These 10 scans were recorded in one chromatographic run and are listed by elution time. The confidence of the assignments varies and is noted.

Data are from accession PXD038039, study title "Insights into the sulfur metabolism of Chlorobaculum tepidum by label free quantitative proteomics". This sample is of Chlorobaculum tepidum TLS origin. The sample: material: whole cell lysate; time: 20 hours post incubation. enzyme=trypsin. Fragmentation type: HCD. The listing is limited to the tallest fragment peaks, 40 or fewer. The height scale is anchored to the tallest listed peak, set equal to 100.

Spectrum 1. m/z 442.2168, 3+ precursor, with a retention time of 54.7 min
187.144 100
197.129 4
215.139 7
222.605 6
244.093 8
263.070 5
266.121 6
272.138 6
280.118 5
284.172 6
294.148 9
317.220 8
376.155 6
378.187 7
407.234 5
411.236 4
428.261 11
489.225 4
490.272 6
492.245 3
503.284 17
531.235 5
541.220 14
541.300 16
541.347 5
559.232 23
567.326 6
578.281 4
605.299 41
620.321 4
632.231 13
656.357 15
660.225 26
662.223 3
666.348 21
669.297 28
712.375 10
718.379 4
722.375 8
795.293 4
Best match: unassigned

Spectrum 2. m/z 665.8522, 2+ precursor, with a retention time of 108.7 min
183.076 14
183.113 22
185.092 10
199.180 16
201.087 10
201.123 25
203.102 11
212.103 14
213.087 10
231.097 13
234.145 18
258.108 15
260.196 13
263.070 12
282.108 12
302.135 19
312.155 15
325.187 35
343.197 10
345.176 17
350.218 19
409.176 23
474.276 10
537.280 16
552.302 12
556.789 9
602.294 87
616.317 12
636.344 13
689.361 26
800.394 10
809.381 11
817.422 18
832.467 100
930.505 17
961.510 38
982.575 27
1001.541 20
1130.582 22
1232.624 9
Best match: VTEVRPEPFEK, probability 70% or something else, probability 30%
Marked peaks:
ion	m/z
b2-H2O+	183.113
b2+	201.123
b3-H2O+	312.155
y9-H2O++	556.789
y10++	616.317
y8+	1001.541
y9+	1130.582
Probably co-isolated: EAGIEPVVSQFR (2+, m/z 666.35): b2+ 201.087, b3+ 258.108, y4+ 537.280, y5+ 636.344, y7+ 832.467, y8+ 961.510

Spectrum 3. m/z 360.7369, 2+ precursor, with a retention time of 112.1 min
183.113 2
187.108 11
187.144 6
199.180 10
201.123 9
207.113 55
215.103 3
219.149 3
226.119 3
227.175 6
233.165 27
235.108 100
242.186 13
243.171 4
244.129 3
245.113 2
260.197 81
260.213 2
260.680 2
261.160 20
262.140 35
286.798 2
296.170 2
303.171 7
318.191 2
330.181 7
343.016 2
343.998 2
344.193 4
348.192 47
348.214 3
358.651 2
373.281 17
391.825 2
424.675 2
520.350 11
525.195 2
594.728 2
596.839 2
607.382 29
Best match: unknown

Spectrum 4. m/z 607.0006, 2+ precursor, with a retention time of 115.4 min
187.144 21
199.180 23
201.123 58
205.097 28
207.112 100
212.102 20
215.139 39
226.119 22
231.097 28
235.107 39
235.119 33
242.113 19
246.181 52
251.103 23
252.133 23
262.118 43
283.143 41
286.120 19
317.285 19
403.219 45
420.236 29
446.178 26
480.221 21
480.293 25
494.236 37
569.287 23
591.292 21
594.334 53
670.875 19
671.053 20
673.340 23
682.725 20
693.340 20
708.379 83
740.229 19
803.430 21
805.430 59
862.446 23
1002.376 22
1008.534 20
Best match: not identified

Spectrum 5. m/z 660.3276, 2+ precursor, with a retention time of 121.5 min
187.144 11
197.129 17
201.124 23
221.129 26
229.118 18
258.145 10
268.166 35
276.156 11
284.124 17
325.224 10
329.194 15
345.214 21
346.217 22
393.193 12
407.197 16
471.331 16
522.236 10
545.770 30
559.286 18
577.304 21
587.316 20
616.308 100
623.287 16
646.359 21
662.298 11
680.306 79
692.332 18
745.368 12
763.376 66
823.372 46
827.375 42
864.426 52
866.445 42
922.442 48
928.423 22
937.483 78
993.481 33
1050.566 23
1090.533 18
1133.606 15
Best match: unidentified
A peptide near this m/z would explain some peaks: KPVASYYGALTFGTEAM[Oxidation]R (3+, m/z 659.99): b3+ 325.224, y3+ 393.193, y4+ 522.236, b6+ 646.359, y6+ 680.306, y7+ 827.375, b8+ 866.445, y8+ 928.423, b9+ 937.483, b10+ 1050.566

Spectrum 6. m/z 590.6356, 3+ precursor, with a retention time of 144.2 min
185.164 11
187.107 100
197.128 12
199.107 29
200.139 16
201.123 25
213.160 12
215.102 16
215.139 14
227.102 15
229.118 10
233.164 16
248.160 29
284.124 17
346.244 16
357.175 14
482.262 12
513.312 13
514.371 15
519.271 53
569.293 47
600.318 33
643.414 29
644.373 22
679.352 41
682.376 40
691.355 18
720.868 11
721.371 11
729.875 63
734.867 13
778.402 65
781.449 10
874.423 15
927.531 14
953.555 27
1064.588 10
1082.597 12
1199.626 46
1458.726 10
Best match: MLGSMILGM[Oxidation]EKMTRR, probability 30% or MLGSMILGMEKM[Oxidation]TRR, probability 25% or something else, probability 45%
Marked peaks for the first candidate:
ion	m/z
y9++	569.293
y11++	691.355
y12++	734.867

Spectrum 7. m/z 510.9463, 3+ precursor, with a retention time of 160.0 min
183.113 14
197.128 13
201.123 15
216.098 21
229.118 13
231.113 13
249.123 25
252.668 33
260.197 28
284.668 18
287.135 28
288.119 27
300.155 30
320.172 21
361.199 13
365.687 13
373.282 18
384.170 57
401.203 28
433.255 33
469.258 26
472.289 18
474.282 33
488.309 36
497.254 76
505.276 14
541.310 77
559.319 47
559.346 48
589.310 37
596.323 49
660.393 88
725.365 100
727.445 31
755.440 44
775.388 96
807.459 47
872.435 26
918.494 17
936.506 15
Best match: no reliable match
A peptide near this m/z would explain some peaks: M[Oxidation]VHIVEFTADLIK (3+, m/z 511.28): y2+ 260.197, y3+ 373.282, b3+ 384.170, y4+ 488.309, b4+ 497.254, y5+ 559.346, b5+ 596.323, y6+ 660.393, b6+ 725.365, y7+ 807.459, b7+ 872.435, y8+ 936.506

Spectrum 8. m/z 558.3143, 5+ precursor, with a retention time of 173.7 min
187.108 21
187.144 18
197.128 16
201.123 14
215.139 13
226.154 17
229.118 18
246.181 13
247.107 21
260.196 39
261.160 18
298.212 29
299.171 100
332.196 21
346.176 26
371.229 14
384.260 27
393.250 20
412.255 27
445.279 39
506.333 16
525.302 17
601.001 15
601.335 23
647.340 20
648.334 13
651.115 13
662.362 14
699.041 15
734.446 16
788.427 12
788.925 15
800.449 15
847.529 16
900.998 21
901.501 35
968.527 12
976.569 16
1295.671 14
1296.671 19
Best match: no peptide assigned

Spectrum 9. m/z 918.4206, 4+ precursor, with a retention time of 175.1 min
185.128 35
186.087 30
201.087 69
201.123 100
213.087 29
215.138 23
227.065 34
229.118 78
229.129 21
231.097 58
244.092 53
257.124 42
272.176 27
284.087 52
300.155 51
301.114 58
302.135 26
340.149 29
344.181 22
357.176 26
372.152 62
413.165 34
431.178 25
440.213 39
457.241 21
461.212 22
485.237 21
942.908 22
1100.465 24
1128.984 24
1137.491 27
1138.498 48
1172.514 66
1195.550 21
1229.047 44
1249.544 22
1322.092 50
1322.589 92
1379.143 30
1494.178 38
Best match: no confident match

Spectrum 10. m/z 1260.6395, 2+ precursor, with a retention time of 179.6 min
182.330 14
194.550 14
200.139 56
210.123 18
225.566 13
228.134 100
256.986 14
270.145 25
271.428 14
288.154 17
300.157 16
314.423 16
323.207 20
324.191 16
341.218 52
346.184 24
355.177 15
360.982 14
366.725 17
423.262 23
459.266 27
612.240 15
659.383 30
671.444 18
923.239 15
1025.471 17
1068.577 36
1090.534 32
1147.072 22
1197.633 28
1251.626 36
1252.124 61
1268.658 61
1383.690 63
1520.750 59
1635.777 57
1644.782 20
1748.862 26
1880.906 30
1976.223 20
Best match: QVIVAEMLDHDAEFYVSIIGNR as its M+1 isotope, probability 90%
Marked peaks:
ion	m/z
a2+	200.139
b2-H2O+	210.123
b2+	228.134
internal VAE	300.157
b3-H2O+	323.207
b3-NH3+	324.191
b3+	341.218
y3+	346.184
b4-NH3+	423.262
y4+	459.266
y6+	659.383
y9+	1068.577
y10+	1197.633
y11+	1268.658
y12+	1383.690
y13+	1520.750
y14+	1635.777
y15+	1748.862